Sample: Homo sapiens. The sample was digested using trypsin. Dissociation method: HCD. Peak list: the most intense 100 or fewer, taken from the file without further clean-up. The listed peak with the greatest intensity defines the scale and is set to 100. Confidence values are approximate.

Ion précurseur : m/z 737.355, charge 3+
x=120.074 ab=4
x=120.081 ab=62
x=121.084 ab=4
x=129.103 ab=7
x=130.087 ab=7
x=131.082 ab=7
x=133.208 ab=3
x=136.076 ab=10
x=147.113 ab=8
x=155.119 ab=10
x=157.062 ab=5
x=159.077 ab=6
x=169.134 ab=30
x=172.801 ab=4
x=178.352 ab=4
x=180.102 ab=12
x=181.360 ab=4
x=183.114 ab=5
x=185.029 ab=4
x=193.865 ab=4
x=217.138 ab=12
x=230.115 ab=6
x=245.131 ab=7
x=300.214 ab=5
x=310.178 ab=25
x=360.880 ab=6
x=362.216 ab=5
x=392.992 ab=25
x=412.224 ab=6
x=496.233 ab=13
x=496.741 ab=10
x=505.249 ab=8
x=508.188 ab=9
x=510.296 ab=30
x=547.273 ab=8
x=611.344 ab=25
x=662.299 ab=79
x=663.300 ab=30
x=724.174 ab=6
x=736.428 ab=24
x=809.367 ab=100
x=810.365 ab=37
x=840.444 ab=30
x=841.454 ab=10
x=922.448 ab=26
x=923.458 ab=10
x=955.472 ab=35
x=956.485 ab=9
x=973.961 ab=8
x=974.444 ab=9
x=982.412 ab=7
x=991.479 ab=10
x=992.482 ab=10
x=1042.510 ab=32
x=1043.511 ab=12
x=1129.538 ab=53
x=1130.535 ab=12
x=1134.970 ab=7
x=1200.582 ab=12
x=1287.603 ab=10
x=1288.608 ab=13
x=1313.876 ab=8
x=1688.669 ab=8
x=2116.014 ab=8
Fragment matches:
| m/z | ion |
|---|---|
| 120.081 | imm F |
| 121.084 | imm F isotope |
| 129.103 | y1-H2O |
| 130.087 | y1-NH3 |
| 131.082 | int SA-CO |
| 136.076 | imm Y |
| 147.113 | y1 |
| 159.077 | int SA |
| 230.115 | int TQ |
| 310.178 | y2 |
| 508.188 | int MFND |
| 510.296 | y4 |
| 611.344 | y5 |
| 840.444 | y7 |
| 841.454 | y7 isotope |
| 955.472 | y8 |
| 1042.510 | y9 |
| 1043.511 | y9 isotope |
| 1129.538 | y10 |
| 1130.535 | y10 isotope |
| 1200.582 | y11 |
| 1287.603 | y12 |
| 1288.608 | y12 isotope |
Ranking:
1. [Acetyl]-LMFNDFLSASSDTQTSLYK | 99%
Modified residues: acetylation on the N-terminus
Elemental formula: C98H148N22O34S
Monoisotopic mass: 2209.0249 Da
Intensity explained: 42%
Bond coverage: 10 of 18
Taxon: Homo sapiens
Measured neutral mass: 2209.043 Da